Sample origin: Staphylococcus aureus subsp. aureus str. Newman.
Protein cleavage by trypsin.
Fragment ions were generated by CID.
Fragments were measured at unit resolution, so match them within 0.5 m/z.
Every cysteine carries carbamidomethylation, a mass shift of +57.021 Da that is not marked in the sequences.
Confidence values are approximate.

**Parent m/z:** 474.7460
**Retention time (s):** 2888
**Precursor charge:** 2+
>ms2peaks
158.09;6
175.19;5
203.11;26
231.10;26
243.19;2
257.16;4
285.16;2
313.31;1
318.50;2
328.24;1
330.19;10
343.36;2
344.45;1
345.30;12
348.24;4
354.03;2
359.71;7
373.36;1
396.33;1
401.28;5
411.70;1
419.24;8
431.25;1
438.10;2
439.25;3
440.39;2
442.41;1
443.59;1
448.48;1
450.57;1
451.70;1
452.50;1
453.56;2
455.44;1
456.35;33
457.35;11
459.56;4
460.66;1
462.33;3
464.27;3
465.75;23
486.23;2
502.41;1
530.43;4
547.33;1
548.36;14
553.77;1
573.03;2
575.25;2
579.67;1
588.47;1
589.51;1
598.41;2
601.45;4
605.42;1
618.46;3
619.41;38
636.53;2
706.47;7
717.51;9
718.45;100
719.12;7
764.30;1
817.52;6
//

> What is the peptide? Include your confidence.
MVVAEAYR[Label:13C(6)15N(4)]
ID confidence: 0.99
Lower-ranked matches: none

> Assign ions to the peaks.
718.45  y6
619.41  y5
231.10  b2
203.11  a2
465.75  parent-H2O(2+)
548.36  y4
330.19  b3
419.24  y3
359.71  y6(2+)
817.52  y7
348.24  y2

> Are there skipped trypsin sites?
None were missed.